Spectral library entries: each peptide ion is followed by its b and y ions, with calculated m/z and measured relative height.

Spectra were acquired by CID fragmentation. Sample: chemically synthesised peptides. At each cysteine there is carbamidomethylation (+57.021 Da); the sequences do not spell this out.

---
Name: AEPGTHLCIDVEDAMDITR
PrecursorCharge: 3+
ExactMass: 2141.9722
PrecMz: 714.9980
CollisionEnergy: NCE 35
masses: [276.167, 389.251, 475.716, 490.237, 504.278, 525.250, 547.750, 582.764, 593.268, 597.285, 635.318, 639.306, 661.806, 706.355, 719.321, 754.838, 775.863, 820.358, 821.382, 844.393, 866.383, 877.872, 894.916, 934.414, 950.425, 971.953, 979.467, 984.938, 1049.493, 1094.494, 1164.520, 1193.562]
heights: [3, 4, 1, 3, 16, 3, 9, 3, 1, 24, 23, 5, 25, 20, 1, 25, 3, 14, 27, 3, 1, 9, 3, 6, 20, 100, 4, 4, 3, 4, 4, 3]
annotation: ["y(2)", "y(3)", "y(8)^2", "b(9)^2", "y(4)", "y(9)^2", "b(10)^2", "y(10)^2", "b(6)", "b(11)^2", "y(5)", "y(11)^2", "b(12)^2", "y(6)", "y(12)^2", "b(14)^2", "y(13)^2", "b(15)^2", "y(7)", "y(14)^2", "b(8)", "b(16)^2", "y(15)^2", "b(17)^2", "y(8)", "y(17)^2", "b(9)", "b(18)^2", "y(9)", "b(10)", "y(10)", "b(11)"]

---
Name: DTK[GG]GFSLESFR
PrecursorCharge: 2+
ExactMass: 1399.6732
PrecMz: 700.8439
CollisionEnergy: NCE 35
masses: [322.187, 409.219, 459.220, 516.241, 538.262, 592.807, 613.788, 643.330, 651.346, 663.310, 738.378, 750.342, 863.426, 885.446, 942.468, 992.468, 1079.500, 1184.606, 1226.569]
heights: [5, 23, 28, 6, 21, 77, 3, 23, 14, 17, 50, 4, 7, 23, 100, 9, 3, 2, 3]
annotation: ["y(2)", "y(3)", "b(3)", "b(4)", "y(4)", "y(9)^2", "b(10)^2", "y(10)^2", "y(5)", "b(5)", "y(6)", "b(6)", "b(7)", "y(7)", "y(8)", "b(8)", "b(9)", "y(9)", "b(10)"]

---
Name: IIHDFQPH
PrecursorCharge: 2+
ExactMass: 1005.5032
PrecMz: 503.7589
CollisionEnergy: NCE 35
masses: [156.077, 227.175, 253.130, 364.234, 381.188, 390.675, 447.217, 479.261, 528.257, 626.330, 643.283, 754.388, 780.342, 851.441]
heights: [1, 2, 9, 9, 3, 100, 9, 4, 6, 2, 13, 8, 14, 1]
annotation: ["y(1)", "b(2)", "y(2)", "b(3)", "y(3)", "y(6)^2", "y(7)^2", "b(4)", "y(4)", "b(5)", "y(5)", "b(6)", "y(6)", "b(7)"]